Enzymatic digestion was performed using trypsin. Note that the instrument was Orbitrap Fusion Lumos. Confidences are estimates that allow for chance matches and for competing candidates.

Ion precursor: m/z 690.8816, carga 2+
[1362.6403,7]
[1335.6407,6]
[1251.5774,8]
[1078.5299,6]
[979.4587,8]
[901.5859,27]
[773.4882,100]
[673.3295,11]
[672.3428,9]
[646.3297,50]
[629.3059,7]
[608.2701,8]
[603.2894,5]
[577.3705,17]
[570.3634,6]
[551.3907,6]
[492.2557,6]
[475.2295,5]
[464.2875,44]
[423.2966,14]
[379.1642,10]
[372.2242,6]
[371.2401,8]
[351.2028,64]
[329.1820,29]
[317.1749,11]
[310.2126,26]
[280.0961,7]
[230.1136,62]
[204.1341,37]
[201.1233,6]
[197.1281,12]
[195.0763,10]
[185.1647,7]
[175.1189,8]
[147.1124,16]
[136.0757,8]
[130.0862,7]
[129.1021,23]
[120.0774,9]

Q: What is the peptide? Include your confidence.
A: TQVC[+47.9847]KPVIIFGK
Reliability: 0.90
Runners-up: none found

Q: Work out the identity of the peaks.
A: 129.1021 (y1-H2O+) | 130.0862 (y1-NH3+) | 147.1124 (y1+) | 197.1281 (PV internal) | 204.1341 (y2+) | 230.1136 (b2+) | 280.0961 (C[+47.9847]K internal) | 310.2126 (PVI internal) | 329.1820 (b3+) | 351.2028 (y3+) | 379.1642 (VC[+47.9847]K internal) | 423.2966 (PVII internal) | 464.2875 (y4+) | 570.3634 (PVIIF internal) | 577.3705 (y5+) | 608.2701 (b5+) | 773.4882 (y7+) | 901.5859 (y8+)

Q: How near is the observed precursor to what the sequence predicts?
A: +0.3 ppm, based on a calculated m/z of 690.8814.

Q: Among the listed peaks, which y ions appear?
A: y1, y2, y3, y4, y5, y7 and y8.

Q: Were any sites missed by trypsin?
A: There are none.